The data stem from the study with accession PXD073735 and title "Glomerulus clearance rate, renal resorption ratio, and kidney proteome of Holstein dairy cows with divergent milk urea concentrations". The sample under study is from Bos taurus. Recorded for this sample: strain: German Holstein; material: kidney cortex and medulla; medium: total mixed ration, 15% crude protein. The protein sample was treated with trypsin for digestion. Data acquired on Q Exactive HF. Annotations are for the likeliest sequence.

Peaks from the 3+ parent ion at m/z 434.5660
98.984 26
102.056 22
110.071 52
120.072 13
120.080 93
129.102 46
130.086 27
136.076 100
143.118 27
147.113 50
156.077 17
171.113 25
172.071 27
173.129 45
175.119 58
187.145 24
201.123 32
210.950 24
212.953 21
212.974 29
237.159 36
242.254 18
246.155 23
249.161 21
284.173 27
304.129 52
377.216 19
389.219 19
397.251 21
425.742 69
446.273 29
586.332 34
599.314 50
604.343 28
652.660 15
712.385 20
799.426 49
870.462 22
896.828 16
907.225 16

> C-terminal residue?
Residue: lysine (K).

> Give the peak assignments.
| m/z | ion |
|---|---|
| 147.113 | y1 |
| 284.173 | y2 |
| 397.251 | y3 |
| 599.314 | y5 |
| 712.385 | y6 |
| 799.426 | y7 |
| 870.462 | y8 |
| 171.113 | b2 |
| 129.102 | y1-H2O |
| 130.086 | y1-NH3 |
| 143.118 | a2 |
| 110.071 | immonium H |
| 120.080 | immonium F |

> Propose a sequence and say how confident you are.
1) LGNFASLSDLHK 99%

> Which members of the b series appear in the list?
b2.

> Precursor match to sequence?
Compared with the calculated m/z (434.5665), the error amounts to -1.1 ppm.

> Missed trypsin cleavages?
Zero.

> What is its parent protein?
Acyl-coenzyme A diphosphatase NUDT19 (NUDT19, A0A3Q1M899), residues 267 to 278.